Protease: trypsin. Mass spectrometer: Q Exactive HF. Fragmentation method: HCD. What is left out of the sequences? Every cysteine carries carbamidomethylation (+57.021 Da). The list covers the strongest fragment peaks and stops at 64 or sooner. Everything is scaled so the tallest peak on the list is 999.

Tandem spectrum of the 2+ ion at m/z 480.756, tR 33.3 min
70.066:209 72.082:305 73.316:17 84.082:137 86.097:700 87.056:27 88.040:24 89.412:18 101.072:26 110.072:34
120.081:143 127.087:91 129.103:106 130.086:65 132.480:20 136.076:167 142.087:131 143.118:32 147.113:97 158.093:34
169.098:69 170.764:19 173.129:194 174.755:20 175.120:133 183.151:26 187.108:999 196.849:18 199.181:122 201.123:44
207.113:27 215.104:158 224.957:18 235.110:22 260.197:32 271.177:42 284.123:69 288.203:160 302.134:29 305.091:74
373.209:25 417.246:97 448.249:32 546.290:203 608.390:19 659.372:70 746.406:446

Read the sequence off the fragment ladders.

The neutral mass calculated from the precursor m/z 480.756 and charge 2+ is 959.497 Da.

With water plus a proton (19.018) as the starting point, the y ladder from the C-terminus reads:
y1 175.120: +156.102 = R
y2 288.203: +113.083 = L/I
y3 417.246: +129.043 = E
y4 546.290: +129.044 = E
y5 659.372: +113.082 = L/I
y6 746.406: +87.034 = S
Whole peptide (MH+) minus the last y ion: 214.10 = maybe D + V; order not shown

b-ion series, N-terminus onward, starting at 1.007 (a proton):
b2 215.104: +214.097 = maybe D + V; order not shown
b3 302.134: +87.030 = S

So far the sequence reads <gap 214.097>SLEELR, with masses in place of the unread parts. Read L as L or I.

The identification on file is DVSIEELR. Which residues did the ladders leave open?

214.097 Da is DV, whose residues add up to 214.095.
Its calculated mass is 959.492 Da, and the precursor gives 959.497.

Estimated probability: 0.99
Explained peaks:
imm(V): 72.082
imm(L/I): 86.097
a1+: 88.040
y1-NH3+: 158.093
internal-SI-CO: 173.129
y1+: 175.120
a2+: 187.108
internal-SI: 201.123
b2+: 215.104
y2-NH3+: 271.177
b3-H2O+: 284.123
y2+: 288.203
b3+: 302.134
y3+: 417.246
y4+: 546.290
y5+: 659.372
y6+: 746.406